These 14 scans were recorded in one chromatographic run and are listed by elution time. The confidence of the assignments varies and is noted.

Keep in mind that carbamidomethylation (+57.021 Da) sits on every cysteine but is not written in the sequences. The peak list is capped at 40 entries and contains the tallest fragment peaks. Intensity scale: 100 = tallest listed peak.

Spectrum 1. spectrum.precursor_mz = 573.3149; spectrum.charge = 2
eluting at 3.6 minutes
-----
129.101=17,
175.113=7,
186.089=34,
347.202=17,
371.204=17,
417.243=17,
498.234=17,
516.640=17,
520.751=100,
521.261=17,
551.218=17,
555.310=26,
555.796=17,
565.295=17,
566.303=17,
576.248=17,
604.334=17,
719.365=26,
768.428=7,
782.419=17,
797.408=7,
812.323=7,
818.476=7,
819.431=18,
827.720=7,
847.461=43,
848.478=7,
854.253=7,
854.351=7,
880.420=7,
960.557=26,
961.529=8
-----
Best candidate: GQIKDKETAR (fair, 80%)
Observed mass: 1144.615 Da
What each peak is:
-----
129.101=17 "unassigned",
175.113=7 "unassigned",
186.089=34 "b2",
347.202=17 "y3",
371.204=17 "unassigned",
417.243=17 "unassigned",
498.234=17 "unassigned",
516.640=17 "unassigned",
520.751=100 "unassigned",
521.261=17 "unassigned",
551.218=17 "unassigned",
555.310=26 "unassigned",
555.796=17 "unassigned",
565.295=17 "unassigned",
566.303=17 "unassigned",
576.248=17 "unassigned",
604.334=17 "y5",
719.365=26 "y6",
768.428=7 "unassigned",
782.419=17 "b7-NH3",
797.408=7 "unassigned",
812.323=7 "unassigned",
818.476=7 "unassigned",
819.431=18 "unassigned",
827.720=7 "unassigned",
847.461=43 "y7",
848.478=7 "unassigned",
854.253=7 "unassigned",
854.351=7 "unassigned",
880.420=7 "unassigned",
960.557=26 "y8",
961.529=8 "unassigned"
-----

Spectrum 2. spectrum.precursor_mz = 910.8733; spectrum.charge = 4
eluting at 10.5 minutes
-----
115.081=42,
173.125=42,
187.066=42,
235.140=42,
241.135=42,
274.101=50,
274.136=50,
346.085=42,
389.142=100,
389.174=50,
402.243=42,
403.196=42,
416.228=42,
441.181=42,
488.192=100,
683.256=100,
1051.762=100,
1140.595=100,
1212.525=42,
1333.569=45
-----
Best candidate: no peptide assigned
Observed mass: 3639.464 Da

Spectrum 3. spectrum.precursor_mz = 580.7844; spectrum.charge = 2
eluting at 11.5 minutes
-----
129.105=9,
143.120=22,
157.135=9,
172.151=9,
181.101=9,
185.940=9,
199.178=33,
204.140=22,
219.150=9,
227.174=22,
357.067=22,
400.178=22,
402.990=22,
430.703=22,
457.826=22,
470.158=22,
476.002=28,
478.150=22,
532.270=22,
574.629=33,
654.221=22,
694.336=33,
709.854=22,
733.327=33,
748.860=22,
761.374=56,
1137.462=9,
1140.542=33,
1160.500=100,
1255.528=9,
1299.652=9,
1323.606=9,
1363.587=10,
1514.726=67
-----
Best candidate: no reliable match
Observed mass: 1159.554 Da

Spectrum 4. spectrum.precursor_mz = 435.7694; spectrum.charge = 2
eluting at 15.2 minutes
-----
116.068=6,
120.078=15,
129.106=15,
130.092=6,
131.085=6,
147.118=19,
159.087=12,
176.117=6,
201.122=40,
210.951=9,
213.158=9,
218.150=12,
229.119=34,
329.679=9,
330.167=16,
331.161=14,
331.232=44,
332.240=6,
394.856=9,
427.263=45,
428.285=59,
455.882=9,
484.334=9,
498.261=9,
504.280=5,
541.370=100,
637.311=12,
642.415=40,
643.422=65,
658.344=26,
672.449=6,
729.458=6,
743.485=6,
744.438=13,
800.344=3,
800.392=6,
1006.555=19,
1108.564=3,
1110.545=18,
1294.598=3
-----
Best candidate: no confident match
Observed mass: 869.524 Da

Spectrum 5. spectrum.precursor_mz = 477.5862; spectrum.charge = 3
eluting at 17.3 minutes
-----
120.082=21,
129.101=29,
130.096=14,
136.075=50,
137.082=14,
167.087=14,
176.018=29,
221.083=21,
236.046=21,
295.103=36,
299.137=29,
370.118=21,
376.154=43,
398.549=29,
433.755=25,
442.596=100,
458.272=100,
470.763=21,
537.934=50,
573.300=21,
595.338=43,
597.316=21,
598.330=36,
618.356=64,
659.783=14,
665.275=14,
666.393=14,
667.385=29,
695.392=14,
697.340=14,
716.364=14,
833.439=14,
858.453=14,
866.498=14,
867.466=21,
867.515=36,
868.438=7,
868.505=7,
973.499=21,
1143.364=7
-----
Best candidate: LAHLYPYDPSVR (fair, 65%)
Observed mass: 1429.737 Da
What each peak is:
-----
120.082=21 "unassigned",
129.101=29 "unassigned",
130.096=14 "unassigned",
136.075=50 "imm. Y",
137.082=14 "unassigned",
167.087=14 "unassigned",
176.018=29 "unassigned",
221.083=21 "unassigned",
236.046=21 "unassigned",
295.103=36 "unassigned",
299.137=29 "unassigned",
370.118=21 "unassigned",
376.154=43 "int(PYD)",
398.549=29 "unassigned",
433.755=25 "unassigned",
442.596=100 "unassigned",
458.272=100 "y4",
470.763=21 "unassigned",
537.934=50 "unassigned",
573.300=21 "y5",
595.338=43 "unassigned",
597.316=21 "unassigned",
598.330=36 "b5",
618.356=64 "unassigned",
659.783=14 "unassigned",
665.275=14 "unassigned",
666.393=14 "unassigned",
667.385=29 "unassigned",
695.392=14 "b6",
697.340=14 "unassigned",
716.364=14 "unassigned",
833.439=14 "unassigned",
858.453=14 "b7",
866.498=14 "unassigned",
867.466=21 "unassigned",
867.515=36 "unassigned",
868.438=7 "unassigned",
868.505=7 "unassigned",
973.499=21 "unassigned",
1143.364=7 "unassigned"
-----

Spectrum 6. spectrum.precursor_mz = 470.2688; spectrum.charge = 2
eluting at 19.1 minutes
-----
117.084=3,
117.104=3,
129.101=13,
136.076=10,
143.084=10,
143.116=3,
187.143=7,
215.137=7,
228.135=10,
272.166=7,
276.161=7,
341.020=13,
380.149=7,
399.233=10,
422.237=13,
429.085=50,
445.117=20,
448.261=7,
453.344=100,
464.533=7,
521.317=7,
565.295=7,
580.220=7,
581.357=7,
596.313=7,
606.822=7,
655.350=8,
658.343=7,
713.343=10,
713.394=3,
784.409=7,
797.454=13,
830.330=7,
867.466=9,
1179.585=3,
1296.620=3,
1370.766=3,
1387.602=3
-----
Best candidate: AAYLVFQK (tentative, 40%)
Observed mass: 938.523 Da
What each peak is:
-----
117.084=3 "unassigned",
117.104=3 "unassigned",
129.101=13 "unassigned",
136.076=10 "imm. Y",
143.084=10 "b2",
143.116=3 "unassigned",
187.143=7 "unassigned",
215.137=7 "unassigned",
228.135=10 "unassigned",
272.166=7 "unassigned",
276.161=7 "unassigned",
341.020=13 "unassigned",
380.149=7 "unassigned",
399.233=10 "y6++",
422.237=13 "y3",
429.085=50 "unassigned",
445.117=20 "unassigned",
448.261=7 "unassigned",
453.344=100 "unassigned",
464.533=7 "unassigned",
521.317=7 "y4",
565.295=7 "unassigned",
580.220=7 "unassigned",
581.357=7 "unassigned",
596.313=7 "unassigned",
606.822=7 "unassigned",
655.350=8 "unassigned",
658.343=7 "unassigned",
713.343=10 "unassigned",
713.394=3 "unassigned",
784.409=7 "unassigned",
797.454=13 "y6",
830.330=7 "unassigned",
867.466=9 "unassigned",
1179.585=3 "unassigned",
1296.620=3 "unassigned",
1370.766=3 "unassigned",
1387.602=3 "unassigned"
-----

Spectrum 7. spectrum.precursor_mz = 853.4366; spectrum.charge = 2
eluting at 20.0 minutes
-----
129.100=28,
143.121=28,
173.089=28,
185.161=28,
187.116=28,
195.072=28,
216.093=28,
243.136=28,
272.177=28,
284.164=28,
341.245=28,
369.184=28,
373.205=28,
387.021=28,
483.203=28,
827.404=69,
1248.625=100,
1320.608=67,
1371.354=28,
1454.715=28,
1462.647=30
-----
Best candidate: no confident match
Observed mass: 1704.859 Da

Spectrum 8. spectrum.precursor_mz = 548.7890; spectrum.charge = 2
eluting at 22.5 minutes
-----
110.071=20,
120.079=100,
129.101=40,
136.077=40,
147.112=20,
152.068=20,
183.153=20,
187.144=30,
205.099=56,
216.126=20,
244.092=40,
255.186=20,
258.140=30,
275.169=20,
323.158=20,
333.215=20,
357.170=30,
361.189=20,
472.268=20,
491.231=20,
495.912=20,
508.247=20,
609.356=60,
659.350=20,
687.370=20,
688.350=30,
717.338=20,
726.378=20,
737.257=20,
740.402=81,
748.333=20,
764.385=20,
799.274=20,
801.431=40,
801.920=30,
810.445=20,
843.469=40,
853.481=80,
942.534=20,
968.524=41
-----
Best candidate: none found
Observed mass: 1095.563 Da

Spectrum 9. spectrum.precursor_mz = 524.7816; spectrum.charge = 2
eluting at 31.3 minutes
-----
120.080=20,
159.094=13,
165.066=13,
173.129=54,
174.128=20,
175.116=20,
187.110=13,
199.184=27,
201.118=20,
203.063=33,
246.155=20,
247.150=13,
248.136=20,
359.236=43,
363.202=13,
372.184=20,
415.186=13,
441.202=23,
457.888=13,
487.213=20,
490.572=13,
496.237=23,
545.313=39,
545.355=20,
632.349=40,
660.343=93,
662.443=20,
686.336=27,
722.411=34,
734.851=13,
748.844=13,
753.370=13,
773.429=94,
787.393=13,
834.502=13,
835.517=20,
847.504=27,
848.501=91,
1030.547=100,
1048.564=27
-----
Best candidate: QFLDWLAR (firm, 98%)
Calculated monoisotopic mass: 1047.5502 Da
Matched intensity: 34%
Bonds covered: 6 of 7
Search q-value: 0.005
Observed mass: 1047.549 Da
Stretches of unproven order: Q1-F2
What each peak is:
-----
120.080=20 "imm. F",
159.094=13 "imm. W",
165.066=13 "unassigned",
173.129=54 "unassigned",
174.128=20 "unassigned",
175.116=20 "y1",
187.110=13 "unassigned",
199.184=27 "unassigned",
201.118=20 "unassigned",
203.063=33 "unassigned",
246.155=20 "y2",
247.150=13 "unassigned",
248.136=20 "a2",
359.236=43 "y3",
363.202=13 "unassigned",
372.184=20 "b3-NH3",
415.186=13 "unassigned",
441.202=23 "unassigned",
457.888=13 "unassigned",
487.213=20 "b4-NH3",
490.572=13 "unassigned",
496.237=23 "unassigned",
545.313=39 "y4",
545.355=20 "unassigned",
632.349=40 "unassigned",
660.343=93 "y5",
662.443=20 "unassigned",
686.336=27 "unassigned",
722.411=34 "unassigned",
734.851=13 "unassigned",
748.844=13 "unassigned",
753.370=13 "unassigned",
773.429=94 "y6",
787.393=13 "unassigned",
834.502=13 "unassigned",
835.517=20 "unassigned",
847.504=27 "unassigned",
848.501=91 "unassigned",
1030.547=100 "unassigned",
1048.564=27 "unassigned"
-----

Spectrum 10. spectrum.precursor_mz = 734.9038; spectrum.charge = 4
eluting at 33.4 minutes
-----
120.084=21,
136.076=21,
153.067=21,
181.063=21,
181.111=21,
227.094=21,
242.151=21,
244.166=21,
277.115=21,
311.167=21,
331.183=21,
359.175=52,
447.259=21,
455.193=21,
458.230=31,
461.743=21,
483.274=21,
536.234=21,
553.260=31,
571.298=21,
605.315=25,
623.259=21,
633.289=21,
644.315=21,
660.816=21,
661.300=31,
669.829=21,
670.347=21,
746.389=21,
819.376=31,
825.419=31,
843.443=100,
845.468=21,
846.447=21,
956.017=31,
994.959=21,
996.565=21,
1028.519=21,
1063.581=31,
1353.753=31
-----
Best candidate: GSDVVIGALTISGLAQTDDHIAAIETLKK (speculative, 25%)
Observed mass: 2935.586 Da
What each peak is:
-----
120.084=21 "unassigned",
136.076=21 "unassigned",
153.067=21 "unassigned",
181.063=21 "unassigned",
181.111=21 "unassigned",
227.094=21 "unassigned",
242.151=21 "unassigned",
244.166=21 "unassigned",
277.115=21 "unassigned",
311.167=21 "unassigned",
331.183=21 "unassigned",
359.175=52 "unassigned",
447.259=21 "unassigned",
455.193=21 "unassigned",
458.230=31 "b5",
461.743=21 "unassigned",
483.274=21 "unassigned",
536.234=21 "unassigned",
553.260=31 "unassigned",
571.298=21 "b6",
605.315=25 "unassigned",
623.259=21 "unassigned",
633.289=21 "unassigned",
644.315=21 "unassigned",
660.816=21 "unassigned",
661.300=31 "unassigned",
669.829=21 "unassigned",
670.347=21 "unassigned",
746.389=21 "unassigned",
819.376=31 "unassigned",
825.419=31 "unassigned",
843.443=100 "unassigned",
845.468=21 "unassigned",
846.447=21 "unassigned",
956.017=31 "y18++",
994.959=21 "unassigned",
996.565=21 "unassigned",
1028.519=21 "unassigned",
1063.581=31 "unassigned",
1353.753=31 "y12"
-----

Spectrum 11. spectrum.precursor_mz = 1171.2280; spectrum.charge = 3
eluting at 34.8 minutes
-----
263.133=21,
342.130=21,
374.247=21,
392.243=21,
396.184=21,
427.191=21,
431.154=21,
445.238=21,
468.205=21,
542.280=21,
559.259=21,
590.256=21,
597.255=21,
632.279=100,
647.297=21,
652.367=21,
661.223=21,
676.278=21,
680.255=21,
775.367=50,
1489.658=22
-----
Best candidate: unidentified
Observed mass: 3510.662 Da

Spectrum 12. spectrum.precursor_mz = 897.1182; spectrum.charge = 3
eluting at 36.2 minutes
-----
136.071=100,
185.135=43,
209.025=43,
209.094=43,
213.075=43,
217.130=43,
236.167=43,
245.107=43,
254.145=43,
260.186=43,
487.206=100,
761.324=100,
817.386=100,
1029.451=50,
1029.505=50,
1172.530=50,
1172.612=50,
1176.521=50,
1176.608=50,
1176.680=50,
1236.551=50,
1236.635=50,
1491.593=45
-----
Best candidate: no confident match
Observed mass: 2688.333 Da

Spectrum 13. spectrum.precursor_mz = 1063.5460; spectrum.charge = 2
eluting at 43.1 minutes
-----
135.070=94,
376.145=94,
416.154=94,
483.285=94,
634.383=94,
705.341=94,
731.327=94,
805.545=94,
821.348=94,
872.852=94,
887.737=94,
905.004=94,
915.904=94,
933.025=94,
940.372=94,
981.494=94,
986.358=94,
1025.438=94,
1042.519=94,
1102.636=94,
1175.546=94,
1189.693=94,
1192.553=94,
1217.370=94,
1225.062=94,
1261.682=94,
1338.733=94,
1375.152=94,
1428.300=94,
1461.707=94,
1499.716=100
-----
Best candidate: unassigned
Observed mass: 2125.077 Da

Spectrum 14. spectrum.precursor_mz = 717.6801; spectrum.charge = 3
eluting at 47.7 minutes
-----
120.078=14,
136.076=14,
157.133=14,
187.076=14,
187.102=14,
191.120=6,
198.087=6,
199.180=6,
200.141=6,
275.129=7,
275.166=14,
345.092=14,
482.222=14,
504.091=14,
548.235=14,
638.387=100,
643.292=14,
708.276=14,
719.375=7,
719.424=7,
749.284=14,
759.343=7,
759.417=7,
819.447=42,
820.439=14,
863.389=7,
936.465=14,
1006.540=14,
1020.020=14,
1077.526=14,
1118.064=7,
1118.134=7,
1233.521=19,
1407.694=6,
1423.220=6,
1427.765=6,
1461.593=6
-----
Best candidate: no confident match
Observed mass: 2150.018 Da

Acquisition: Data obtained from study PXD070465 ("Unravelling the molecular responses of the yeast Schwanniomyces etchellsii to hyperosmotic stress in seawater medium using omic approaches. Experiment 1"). Digest: trypsin. The mass spectrometer was TripleTOF 6600+.